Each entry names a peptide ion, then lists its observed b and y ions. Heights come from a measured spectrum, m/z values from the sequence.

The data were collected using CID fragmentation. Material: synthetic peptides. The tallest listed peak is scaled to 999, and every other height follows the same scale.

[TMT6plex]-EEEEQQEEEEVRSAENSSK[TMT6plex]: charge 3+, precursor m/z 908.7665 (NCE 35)
359.213 136 b1
376.276 159 y1
463.308 136 y2
488.255 250 b2
550.340 114 y3
554.301 136 y8^2
603.836 999 y9^2
617.298 318 b3
664.383 590 y4
668.357 522 y10^2
732.878 500 y11^2
746.341 409 b4
793.425 182 y5
797.400 545 y12^2
861.921 204 y13^2
864.462 363 y6
874.399 272 b5
887.402 590 b12^2
925.950 45 y14^2
930.918 45 b13^2
951.494 409 y7
966.437 159 b14^2
989.979 386 y15^2
1002.458 204 b6
1030.958 636 b15^2
1054.501 318 y16^2
1087.980 136 b16^2
1107.596 45 y8
1119.022 500 y17^2
1131.500 522 b7
1175.012 295 b18^2
1183.543 681 y18^2
1206.664 45 y9
1260.543 477 b8
1389.586 295 b9
1518.628 477 b10
1593.792 45 y12
1617.697 68 b11

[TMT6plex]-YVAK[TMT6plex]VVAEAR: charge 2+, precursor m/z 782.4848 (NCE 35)
246.156 260 y2
375.199 40 y3
393.234 230 b1
446.236 110 y4
492.302 190 b2
501.319 20 y7^2
510.336 110 b5^2
536.837 50 y8^2
545.304 140 y5
559.871 150 b6^2
563.339 50 b3
586.372 100 y9^2
595.389 170 b7^2
644.373 210 y6
659.910 450 b8^2
695.429 490 b9^2
920.597 150 b4
1001.630 130 y7
1019.665 180 b5
1072.668 240 y8
1118.734 210 b6
1171.736 390 y9
1189.771 170 b7
1318.813 999 b8
1389.851 280 b9

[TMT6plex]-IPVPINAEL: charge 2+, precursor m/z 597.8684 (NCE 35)
261.145 42 y2
332.182 28 y3
343.254 197 b1
440.307 14 b2
446.225 42 y4
539.375 999 b3
656.361 745 y6
749.512 169 b5
852.483 211 y8
863.555 113 b6
934.592 267 b7
1063.635 28 b8

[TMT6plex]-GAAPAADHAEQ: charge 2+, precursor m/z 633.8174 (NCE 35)
347.156 10 y3
358.229 30 b2
429.266 100 b3
460.743 649 b8^2
484.215 80 y4
496.262 370 b9^2
526.319 10 b4
560.783 999 b10^2
597.356 110 b5
599.242 110 y5
668.393 190 b6
670.279 50 y6
783.420 170 b7
838.369 60 y8
920.479 90 b8
991.516 50 b9

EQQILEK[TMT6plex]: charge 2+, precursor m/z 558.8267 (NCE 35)
258.108 91 b2
376.276 636 y1
386.167 91 b3
430.276 91 y5^2
494.305 999 y6^2
499.251 136 b4
505.318 636 y2
612.335 91 b5
618.402 500 y3
731.486 91 y4
741.378 91 b6
859.545 45 y5